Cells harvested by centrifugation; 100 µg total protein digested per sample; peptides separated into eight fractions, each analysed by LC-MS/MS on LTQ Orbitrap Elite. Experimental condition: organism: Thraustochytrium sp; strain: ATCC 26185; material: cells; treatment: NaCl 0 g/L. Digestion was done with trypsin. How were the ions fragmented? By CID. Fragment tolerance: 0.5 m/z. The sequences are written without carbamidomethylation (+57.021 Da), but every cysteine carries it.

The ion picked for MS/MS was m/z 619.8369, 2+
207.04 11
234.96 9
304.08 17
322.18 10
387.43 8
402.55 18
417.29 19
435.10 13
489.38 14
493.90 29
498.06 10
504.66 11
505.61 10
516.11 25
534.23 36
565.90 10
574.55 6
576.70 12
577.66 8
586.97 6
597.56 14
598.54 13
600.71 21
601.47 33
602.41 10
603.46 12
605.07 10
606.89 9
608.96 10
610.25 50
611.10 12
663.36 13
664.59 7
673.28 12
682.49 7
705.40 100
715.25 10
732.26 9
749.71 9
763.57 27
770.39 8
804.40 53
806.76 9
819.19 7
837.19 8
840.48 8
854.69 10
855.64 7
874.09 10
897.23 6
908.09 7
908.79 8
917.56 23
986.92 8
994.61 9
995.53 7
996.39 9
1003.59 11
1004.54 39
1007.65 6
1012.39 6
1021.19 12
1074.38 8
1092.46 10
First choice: SFSLVSESALAK
Reliability: 99%
PTMs: none
Theoretical neutral mass: 1237.6554 Da
Share of listed intensity explained: 39%
Backbone bonds with an ion: 6 of 11
Observed mass: 1237.659 Da
Stretches of unproven order: S1-F2, S6-E7, S8-A11
Fragment assignments: 489.38 [y_5+], 705.40 [y_7+], 804.40 [y_8+], 917.56 [y_9+], 1004.54 [y_10+], 234.96 [b_2+], 322.18 [b_3+], 435.10 [b_4+], 534.23 [b_5+], 1092.46 [b_11+], 304.08 [b_3-H2O+], 417.29 [b_4-H2O+], 732.26 [b_7-H2O+], 1074.38 [b_11-H2O+], 207.04 [a_2+]